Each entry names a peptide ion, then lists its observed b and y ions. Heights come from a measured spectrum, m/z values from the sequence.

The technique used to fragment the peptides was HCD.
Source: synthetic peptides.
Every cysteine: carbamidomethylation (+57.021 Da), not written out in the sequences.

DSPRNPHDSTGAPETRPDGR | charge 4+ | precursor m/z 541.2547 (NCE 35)
175.12|0.270 (y1)
203.07|0.130 (b2)
222.61|0.020 (y4(2+))
232.14|0.800 (y2)
285.64|0.030 (b5(2+))
334.16|0.020 (b6(2+))
347.17|0.020 (y3)
351.19|0.960 (y6(2+))
402.69|0.350 (b7(2+))
415.71|0.020 (y7(2+))
444.22|0.170 (y4)
456.22|0.110 (b4)
460.20|0.400 (b8(2+))
464.24|0.210 (y8(2+))
499.23|0.070 (y14(3+))
499.75|0.070 (y9(2+))
503.72|0.160 (b9(2+))
528.27|0.520 (y10(2+))
531.59|0.150 (y15(3+))
554.24|0.050 (b10(2+))
570.26|0.330 (b5)
573.60|0.040 (b16(3+))
578.79|0.390 (y11(2+))
582.76|0.100 (b11(2+))
600.32|0.060 (y5)
605.95|0.040 (b17(3+))
618.27|0.180 (b12(2+))
621.63|0.050 (y17(3+))
622.30|1.000 (y12(2+))
644.29|0.120 (b18(3+))
653.98|0.450 (y18(3+))
667.32|0.060 (b6)
679.82|0.970 (y13(2+))
731.32|0.080 (b14(2+))
748.35|0.060 (y14(2+))
804.37|0.040 (b7)

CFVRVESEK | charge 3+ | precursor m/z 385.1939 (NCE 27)
147.11|0.300 (y1)
276.16|0.030 (y2)
282.14|0.060 (b4(2+))
308.11|0.060 (b2)
331.68|0.010 (b5(2+))
363.19|0.160 (y3)
374.20|0.360 (y6(2+))
396.20|0.020 (b6(2+))
407.17|0.010 (b3)
423.74|1.000 (y7(2+))
439.71|0.020 (b7(2+))
492.23|0.070 (y4)
497.27|0.860 (y8(2+))
504.23|0.040 (b8(2+))
563.28|0.020 (b4)
591.30|0.050 (y5)
791.39|0.030 (b6)
878.42|0.030 (b7)

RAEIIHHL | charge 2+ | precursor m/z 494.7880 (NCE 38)
132.10|0.100 (y1)
269.16|0.560 (y2)
357.19|0.190 (b3)
406.22|0.050 (y3)
429.24|0.050 (b7(2+))
470.27|0.200 (b4)
583.36|0.420 (b5)
720.42|1.000 (b6)

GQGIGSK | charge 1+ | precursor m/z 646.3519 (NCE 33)
147.11|0.210 (y1)
186.09|0.320 (b2)
234.14|0.250 (y2)
243.11|0.710 (b3)
291.17|1.000 (y3)
356.19|0.080 (b4)
404.25|0.270 (y4)
413.21|0.030 (b5)
461.27|0.720 (y5)
500.25|0.040 (b6)
589.33|0.040 (y6)

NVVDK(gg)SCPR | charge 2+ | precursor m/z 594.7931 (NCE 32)
214.12|0.360 (b2)
272.17|0.140 (y2)
313.19|0.090 (b3)
381.19|0.030 (y5(2+))
432.20|0.110 (y3)
438.70|0.060 (y6(2+))
488.24|0.200 (y7(2+))
519.23|0.230 (y4)
537.77|0.050 (y8(2+))
761.37|0.200 (y5)
876.40|0.570 (y6)
975.47|1.000 (y7)

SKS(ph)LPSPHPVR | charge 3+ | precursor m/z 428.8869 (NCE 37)
175.12|0.350 (y1)
186.12|0.050 (y3(2+))
216.13|0.160 (b2)
254.65|0.130 (y4(2+))
274.19|0.050 (y2)
303.18|0.310 (y5(2+))
346.70|0.060 (y6(2+))
371.24|1.000 (y3)
395.22|0.150 (y7(2+))
451.76|0.010 (y8(2+))
508.30|0.190 (y4)
605.35|0.440 (y5)
692.38|0.260 (y6)
789.44|0.310 (y7)
902.52|0.010 (y8)

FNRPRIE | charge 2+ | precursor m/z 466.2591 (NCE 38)
148.06|0.180 (y1)
261.14|0.090 (y2)
262.12|0.130 (b2)
335.70|0.040 (y5(2+))
336.19|0.510 (b5(2+))
392.72|0.120 (y6(2+))
417.25|0.060 (y3)
418.22|0.190 (b3)
514.30|1.000 (y4)

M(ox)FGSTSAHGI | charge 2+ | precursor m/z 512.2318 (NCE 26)
189.12|0.040 (y2)
293.15|0.020 (y6(2+))
295.11|0.660 (b2)
326.18|0.170 (y3)
352.13|0.160 (b3)
397.22|0.070 (y4)
418.17|0.160 (b8(2+))
438.71|0.010 (y9(2+))
439.16|0.080 (b4)
446.68|0.110 (b9(2+))
484.25|0.210 (y5)
540.21|0.010 (b5)
585.30|0.230 (y6)
672.33|0.250 (y7)
698.28|0.020 (b7)
729.35|1.000 (y8)
835.34|0.010 (b8)
876.42|0.170 (y9)

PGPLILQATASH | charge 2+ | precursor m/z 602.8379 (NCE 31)
155.08|0.430 (b2)
156.08|0.780 (y1)
243.11|0.440 (y2)
252.13|0.230 (b3)
314.15|0.240 (y3)
365.22|0.850 (b4)
415.19|0.270 (y4)
478.30|0.600 (b5)
486.23|0.440 (y5)
525.80|0.730 (y10(2+))
554.31|0.130 (y11(2+))
591.39|0.220 (b6)
614.29|0.360 (y6)
719.45|0.080 (b7)
727.37|1.000 (y7)
790.48|0.060 (b8)
840.46|0.480 (y8)
891.53|0.030 (b9)
953.54|0.130 (y9)
962.57|0.020 (b10)
1049.60|0.050 (b11)
1050.59|0.110 (y10)
1107.62|0.160 (y11)

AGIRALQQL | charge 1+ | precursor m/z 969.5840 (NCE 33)
242.15|0.533 (b3)
260.16|0.267 (y2)
388.22|0.267 (y3)
398.25|1.000 (b4)
469.29|0.267 (b5)
582.37|0.400 (b6)
710.43|0.600 (b7)
728.44|0.533 (y6)
838.49|0.733 (b8)

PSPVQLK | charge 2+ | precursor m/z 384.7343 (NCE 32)
147.11|0.230 (y1)
185.09|0.500 (b2)
244.17|0.080 (y4(2+))
260.20|0.170 (y2)
292.69|0.340 (y5(2+))
336.21|0.020 (y6(2+))
381.21|0.050 (b4)
388.26|0.300 (y3)
487.32|0.220 (y4)
509.27|0.030 (b5)
584.38|1.000 (y5)
671.41|0.570 (y6)

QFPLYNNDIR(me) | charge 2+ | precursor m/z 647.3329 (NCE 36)
189.13|0.150 (y1)
276.13|0.070 (b2)
302.22|0.870 (y2)
373.19|0.030 (b3)
417.25|0.030 (y3)
509.77|0.100 (y8(2+))
531.29|0.070 (y4)
645.33|0.290 (y5)
808.39|0.630 (y6)
921.48|0.280 (y7)
1018.53|1.000 (y8)

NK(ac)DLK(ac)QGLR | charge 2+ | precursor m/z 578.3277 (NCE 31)
175.12|0.190 (y1)
285.16|0.310 (b2)
288.20|0.020 (y2)
345.22|0.280 (y3)
400.18|0.180 (b3)
473.28|0.410 (y4)
513.27|0.080 (b4)
521.31|0.070 (y8(2+))
643.39|0.380 (y5)
756.47|0.420 (y6)
871.50|1.000 (y7)
1041.61|0.030 (y8)

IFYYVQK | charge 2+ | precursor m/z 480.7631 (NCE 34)
147.11|0.220 (y1)
261.16|0.300 (b2)
275.17|0.620 (y2)
374.24|0.570 (y3)
424.22|0.040 (b3)
537.30|0.530 (y4)
700.37|1.000 (y5)
847.43|0.590 (y6)